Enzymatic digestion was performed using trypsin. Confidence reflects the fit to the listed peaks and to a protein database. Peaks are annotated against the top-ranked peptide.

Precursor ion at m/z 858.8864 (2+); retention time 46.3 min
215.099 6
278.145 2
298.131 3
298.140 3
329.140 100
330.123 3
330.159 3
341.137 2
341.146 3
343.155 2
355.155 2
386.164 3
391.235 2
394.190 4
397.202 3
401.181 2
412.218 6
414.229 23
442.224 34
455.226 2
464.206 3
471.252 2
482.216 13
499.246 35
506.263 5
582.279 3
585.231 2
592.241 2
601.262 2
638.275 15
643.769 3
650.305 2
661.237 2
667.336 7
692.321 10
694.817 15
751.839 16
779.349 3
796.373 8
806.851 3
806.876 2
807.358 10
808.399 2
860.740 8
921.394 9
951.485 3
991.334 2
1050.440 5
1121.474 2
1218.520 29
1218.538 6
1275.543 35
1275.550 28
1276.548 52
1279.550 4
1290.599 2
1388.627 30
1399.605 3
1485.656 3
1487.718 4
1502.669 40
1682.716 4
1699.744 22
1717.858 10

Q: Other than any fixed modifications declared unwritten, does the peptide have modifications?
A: No, there is none to report.

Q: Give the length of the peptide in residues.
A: 16 amino acid residues.

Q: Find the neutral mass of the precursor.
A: 1715.758 Da, where the mass equals 2 times (m/z − 1.00728).

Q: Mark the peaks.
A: y3 at 391.235, y4 at 506.263, y6 at 692.321, y7 at 807.358, y8 at 921.394, y9 at 1050.440, y10 at 1121.474, y11 at 1218.538, y12 at 1275.550, y12++ at 638.275, y13 at 1388.627, y13++ at 694.817, y14 at 1502.669, y14++ at 751.839, b2 at 215.099, b3 at 329.140, b4 at 442.224, b5 at 499.246, b7 at 667.336, b8 at 796.373, y11-NH3++ at 601.262, y14-NH3 at 1485.656, b5-NH3 at 482.216, b7-NH3 at 650.305, b8-NH3 at 779.349, a4 at 414.229, a5 at 471.252, int PAE at 298.140

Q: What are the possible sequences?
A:
#1 DVNIGPAENDGEDLMK (confidence 99%)

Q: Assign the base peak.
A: The signal at m/z 329.140 corresponds to b3, namely the first 3 residues (DVN), charge 1+.

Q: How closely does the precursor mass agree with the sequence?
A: The error is -5.2 ppm relative to the theoretical m/z of 858.8909.

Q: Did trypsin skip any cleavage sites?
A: Zero missed sites.